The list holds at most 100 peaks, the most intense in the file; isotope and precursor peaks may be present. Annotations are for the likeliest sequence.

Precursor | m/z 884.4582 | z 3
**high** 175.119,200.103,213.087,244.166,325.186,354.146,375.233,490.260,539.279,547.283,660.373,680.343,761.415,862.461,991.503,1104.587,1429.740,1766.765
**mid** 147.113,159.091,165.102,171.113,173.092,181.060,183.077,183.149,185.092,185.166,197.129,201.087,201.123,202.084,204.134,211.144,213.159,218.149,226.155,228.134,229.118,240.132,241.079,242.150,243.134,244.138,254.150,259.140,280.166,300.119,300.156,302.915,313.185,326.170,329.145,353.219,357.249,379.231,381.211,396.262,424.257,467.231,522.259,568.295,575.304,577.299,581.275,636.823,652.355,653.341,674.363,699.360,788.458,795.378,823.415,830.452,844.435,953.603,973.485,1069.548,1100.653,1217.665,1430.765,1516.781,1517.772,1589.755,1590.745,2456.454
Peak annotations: 175.119 (y1), 375.233 (y3), 490.260 (y4), 547.283 (y5), 761.415 (y7), 381.211 (y7++), 862.461 (y8), 991.503 (y9), 1104.587 (y10), 1217.665 (y11), 1429.740 (y13), 1516.781 (y14), 354.146 (b3), 467.231 (b4), 581.275 (b5), 680.343 (b6), 259.140 (y2-NH3), 973.485 (y9-H2O), 171.113 (internal-IG), 183.149 (internal-LP-CO), 185.092 (internal-SP), 201.123 (internal-VT), 202.084 (internal-NS), 211.144 (internal-LP), 213.087 (internal-PD), 228.134 (internal-LN), 229.118 (internal-DL), 243.134 (internal-LE), 300.119 (internal-SPD), 325.186 (internal-PLN), 326.170 (internal-PDL), 329.145 (internal-NVD), 424.257 (internal-PLNV), 539.279 (internal-PLNVD), 568.295 (internal-PDLLE), 1517.772 (y14 13C)
Leading candidate: C[Pyro-carbamidomethyl]LPLNVDLLNSPDLLETTIGDVTR
Estimated probability: 70%
Observed mass: 2650.353 Da

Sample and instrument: Species of origin: Cricetulus griseus. The study asks why mutant Chinese hamster ovary cells (CHO-MG) take up less polyamine and resist the polyamine synthesis inhibitor MGBG. Label-free membrane proteomics compared four biological replicates each of wild-type CHO and CHO-MG cells, alongside genome sequencing and knockdown or complementation of ATP13A3. Recorded for this sample: strain: CHO cells; material: cells; extract: membrane fraction. The protease used was trypsin. Spectra from Q Exactive HF. Fragment peaks have been charge-reduced to 1+ wherever their charge could be determined.